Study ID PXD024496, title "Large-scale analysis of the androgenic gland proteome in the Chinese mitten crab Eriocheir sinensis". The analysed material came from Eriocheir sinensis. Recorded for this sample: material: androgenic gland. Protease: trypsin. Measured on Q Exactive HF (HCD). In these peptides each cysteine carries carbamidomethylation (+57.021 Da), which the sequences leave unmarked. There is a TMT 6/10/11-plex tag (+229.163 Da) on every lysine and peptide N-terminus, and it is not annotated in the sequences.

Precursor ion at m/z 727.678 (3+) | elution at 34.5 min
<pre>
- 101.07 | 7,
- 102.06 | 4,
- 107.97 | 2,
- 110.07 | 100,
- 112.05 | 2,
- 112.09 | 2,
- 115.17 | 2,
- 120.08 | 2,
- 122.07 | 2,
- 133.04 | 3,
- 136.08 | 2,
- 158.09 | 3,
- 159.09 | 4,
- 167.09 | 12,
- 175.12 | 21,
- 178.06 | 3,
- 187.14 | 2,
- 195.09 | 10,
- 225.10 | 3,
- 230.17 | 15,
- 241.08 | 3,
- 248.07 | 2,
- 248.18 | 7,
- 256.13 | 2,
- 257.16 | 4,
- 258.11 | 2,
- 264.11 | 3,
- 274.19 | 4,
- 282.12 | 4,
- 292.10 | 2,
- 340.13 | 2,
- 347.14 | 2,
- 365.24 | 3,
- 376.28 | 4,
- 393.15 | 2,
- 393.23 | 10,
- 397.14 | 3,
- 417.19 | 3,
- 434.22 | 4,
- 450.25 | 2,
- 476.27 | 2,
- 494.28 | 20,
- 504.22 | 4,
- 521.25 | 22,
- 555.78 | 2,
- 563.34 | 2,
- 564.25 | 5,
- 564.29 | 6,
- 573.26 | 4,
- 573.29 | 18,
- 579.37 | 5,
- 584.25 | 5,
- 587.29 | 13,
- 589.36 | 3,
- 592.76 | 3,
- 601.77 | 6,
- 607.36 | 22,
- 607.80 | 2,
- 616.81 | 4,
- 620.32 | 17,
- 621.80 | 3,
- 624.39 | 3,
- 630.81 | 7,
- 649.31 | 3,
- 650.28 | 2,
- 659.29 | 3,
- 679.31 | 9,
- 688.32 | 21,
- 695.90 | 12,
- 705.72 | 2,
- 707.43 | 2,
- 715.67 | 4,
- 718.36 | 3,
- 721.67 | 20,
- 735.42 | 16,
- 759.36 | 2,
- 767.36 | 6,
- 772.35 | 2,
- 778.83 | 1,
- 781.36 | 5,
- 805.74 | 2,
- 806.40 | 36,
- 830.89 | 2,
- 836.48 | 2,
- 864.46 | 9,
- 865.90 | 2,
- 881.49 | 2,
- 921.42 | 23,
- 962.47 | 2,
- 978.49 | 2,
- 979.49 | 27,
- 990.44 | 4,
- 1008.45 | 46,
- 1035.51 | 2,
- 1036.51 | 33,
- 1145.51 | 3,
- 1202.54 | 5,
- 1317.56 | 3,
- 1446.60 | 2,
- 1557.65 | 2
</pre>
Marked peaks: y1 +R = 175.12, y2 +V = 274.19, y3 +C = 434.22, y4 +S = 521.25, y5 +V = 620.32, y6 +W = 806.40, y7 +D = 921.42, y8 +S = 1008.45, y9 +H = 1145.51, y9^2+ = 573.26, y10 +G = 1202.54, y10^2+ = 601.77, y11 +D = 1317.56, y11^2+ = 659.29, y12 +E = 1446.60, b1 +Y = 393.23, b2 +T = 494.28, b3 +I = 607.36, b4 +Q = 735.42, b5 +E = 864.46, b6 +D = 979.49, b7 +G = 1036.51, b8^2+ +H = 587.29, b9^2+ +S = 630.81, b10^2+ +D = 688.32, b11^2+ +W = 781.36, b12^2+ +V = 830.89, y1-17 = 158.09, y2-17 = 257.16, y3-17 = 417.19, y4-17 = 504.22, y8-18 = 990.44, y10-18^2+ = 592.76, y11-18^2+ = 650.28, y13-17 = 1557.65, y13-18^2+ = 778.83, b2-18 = 476.27, b3-18 = 589.36, b6-17 = 962.47, b9-18^2+ = 621.80, b10-18^2+ = 679.31, b11-18^2+ = 772.35, b13-17^2+ = 865.90, a1 = 365.24, a3 = 579.37, a4 = 707.43, precursor-18^3+ = 721.67, internal GH-28 = 167.09, internal GH = 195.09, internal HS = 225.10, internal SC = 248.07, internal QE = 258.11, internal GHS-18 = 264.11, internal GHS = 282.12, internal HSD = 340.13, internal VSC = 347.14, internal DGHS = 397.14, Q immonium = 101.07, E immonium = 102.06, H immonium = 110.07, R-17 immonium = 112.09, C(cam) immonium = 133.04, Y immonium = 136.08, W immonium = 159.09, tag ion = 230.17
Possible peptides:
1) YTIQEDGHSDWVSCVR (0.99)
Matched intensity: 84% | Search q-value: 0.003 | Source protein: Small ribosomal subunit protein RACK1 (A0A0N9EIN2) | Protein positions: 140-155 | Observed mass: 2180.012 Da | Stretches of unproven order: none